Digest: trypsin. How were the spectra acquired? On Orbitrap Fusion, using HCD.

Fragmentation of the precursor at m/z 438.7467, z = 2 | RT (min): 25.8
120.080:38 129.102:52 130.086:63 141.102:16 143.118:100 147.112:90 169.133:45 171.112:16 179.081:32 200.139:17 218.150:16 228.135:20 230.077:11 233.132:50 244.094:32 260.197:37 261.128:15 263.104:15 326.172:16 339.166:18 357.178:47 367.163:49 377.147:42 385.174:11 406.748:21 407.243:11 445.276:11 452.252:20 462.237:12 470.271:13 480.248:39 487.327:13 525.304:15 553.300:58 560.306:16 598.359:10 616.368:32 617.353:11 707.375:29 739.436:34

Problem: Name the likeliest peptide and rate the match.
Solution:
* M[Oxidation]LENLIK - 99%

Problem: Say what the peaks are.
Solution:
y1-H2O	129.102
y1-NH3	130.086
y1	147.112
a2	233.132
y2	260.197
b2	261.128
b3-CH4SO	326.172
internal-LEN-H2O	339.166
internal-LEN	357.178
prec-CH4SO++	406.748
y4	487.327
b5-CH4SO	553.300
y5-H2O	598.359
y5	616.368

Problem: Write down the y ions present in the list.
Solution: y1, y2, y4 and y5.

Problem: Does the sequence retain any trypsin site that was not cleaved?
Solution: It has none.